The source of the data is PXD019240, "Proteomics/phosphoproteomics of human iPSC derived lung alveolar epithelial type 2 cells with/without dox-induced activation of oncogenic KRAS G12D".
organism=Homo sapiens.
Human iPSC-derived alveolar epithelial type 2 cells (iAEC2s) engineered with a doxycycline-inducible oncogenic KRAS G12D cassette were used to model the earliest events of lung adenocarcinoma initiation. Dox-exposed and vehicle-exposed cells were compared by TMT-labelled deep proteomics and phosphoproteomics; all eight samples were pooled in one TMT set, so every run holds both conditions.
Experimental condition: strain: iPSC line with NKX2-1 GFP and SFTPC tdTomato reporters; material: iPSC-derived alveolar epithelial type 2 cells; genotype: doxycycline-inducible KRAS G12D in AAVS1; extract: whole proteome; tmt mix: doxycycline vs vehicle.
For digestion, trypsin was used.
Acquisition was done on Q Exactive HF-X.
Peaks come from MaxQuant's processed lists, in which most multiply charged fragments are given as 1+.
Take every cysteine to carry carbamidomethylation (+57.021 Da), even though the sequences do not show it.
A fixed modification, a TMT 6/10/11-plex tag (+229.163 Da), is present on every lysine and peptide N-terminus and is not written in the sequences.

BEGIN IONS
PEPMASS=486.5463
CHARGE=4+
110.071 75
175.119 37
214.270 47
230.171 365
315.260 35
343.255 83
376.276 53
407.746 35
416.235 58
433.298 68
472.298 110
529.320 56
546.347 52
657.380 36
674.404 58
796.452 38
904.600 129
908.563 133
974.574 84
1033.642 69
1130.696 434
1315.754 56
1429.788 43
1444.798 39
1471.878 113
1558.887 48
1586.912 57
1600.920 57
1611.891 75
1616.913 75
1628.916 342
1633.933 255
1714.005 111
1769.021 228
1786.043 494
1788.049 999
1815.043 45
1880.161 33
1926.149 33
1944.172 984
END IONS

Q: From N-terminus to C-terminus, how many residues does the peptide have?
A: 11 residues.

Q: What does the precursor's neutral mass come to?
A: It comes to 1942.156 Da, via (m/z − 1.00728) × 4.

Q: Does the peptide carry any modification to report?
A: No, none.

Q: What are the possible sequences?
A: LEGQRPENKGK
Confidence: 99%

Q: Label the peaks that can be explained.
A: {"230.17": "tag ion", "315.26": "a1", "343.26": "b1", "376.28": "y1", "433.30": "y2", "472.30": "b2", "529.32": "b3", "657.38": "b4", "796.45": "b5-NH3", "904.60": "y4", "1033.64": "y5", "1130.70": "y6", "1471.88": "y9", "1600.92": "y10"}

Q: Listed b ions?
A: b1, b2, b3 and b4.

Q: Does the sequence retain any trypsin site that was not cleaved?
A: Yes; the enzyme missed 1, after K9.

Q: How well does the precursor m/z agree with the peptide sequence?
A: Taking 486.5465 as the calculated m/z, the error equals -0.4 ppm.